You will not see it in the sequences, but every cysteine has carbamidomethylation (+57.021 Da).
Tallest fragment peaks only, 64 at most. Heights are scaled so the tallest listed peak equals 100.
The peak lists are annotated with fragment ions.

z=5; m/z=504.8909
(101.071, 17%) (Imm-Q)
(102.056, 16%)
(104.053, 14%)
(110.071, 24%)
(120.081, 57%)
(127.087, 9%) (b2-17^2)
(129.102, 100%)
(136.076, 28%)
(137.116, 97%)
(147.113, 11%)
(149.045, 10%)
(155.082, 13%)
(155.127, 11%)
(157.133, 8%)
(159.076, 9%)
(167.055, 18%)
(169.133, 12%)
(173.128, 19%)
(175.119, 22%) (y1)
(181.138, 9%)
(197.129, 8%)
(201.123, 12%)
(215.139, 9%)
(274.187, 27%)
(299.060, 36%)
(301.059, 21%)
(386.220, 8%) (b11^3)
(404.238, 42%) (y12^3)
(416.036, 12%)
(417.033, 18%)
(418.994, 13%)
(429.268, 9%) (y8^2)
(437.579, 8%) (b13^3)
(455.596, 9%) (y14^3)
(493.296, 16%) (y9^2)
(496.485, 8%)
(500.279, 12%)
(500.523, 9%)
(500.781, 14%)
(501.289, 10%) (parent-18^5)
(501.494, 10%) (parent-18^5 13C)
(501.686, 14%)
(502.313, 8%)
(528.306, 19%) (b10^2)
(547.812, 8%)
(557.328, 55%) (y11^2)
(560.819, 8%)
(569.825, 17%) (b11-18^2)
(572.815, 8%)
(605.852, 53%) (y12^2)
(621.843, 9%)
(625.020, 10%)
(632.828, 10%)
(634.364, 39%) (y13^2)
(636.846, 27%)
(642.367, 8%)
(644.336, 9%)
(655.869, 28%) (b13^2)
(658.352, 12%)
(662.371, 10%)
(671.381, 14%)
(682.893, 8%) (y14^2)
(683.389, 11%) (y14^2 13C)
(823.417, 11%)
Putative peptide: LRATGGNRTKTPGPGAQSALRALAR [highly likely]
Modifications: none | Chemical formula: C105H186N40O32 | Calculated mass: 2519.4157 Da | Precursor mass error: +1.0 ppm

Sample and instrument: The sample comes from Homo sapiens. The sample: material: cell lysate; method: SILAC, Q Exactive; silac pair: MCF-10A vs MCF-7. Enzymatic digestion was performed using trypsin. Fragmentation was done with HCD.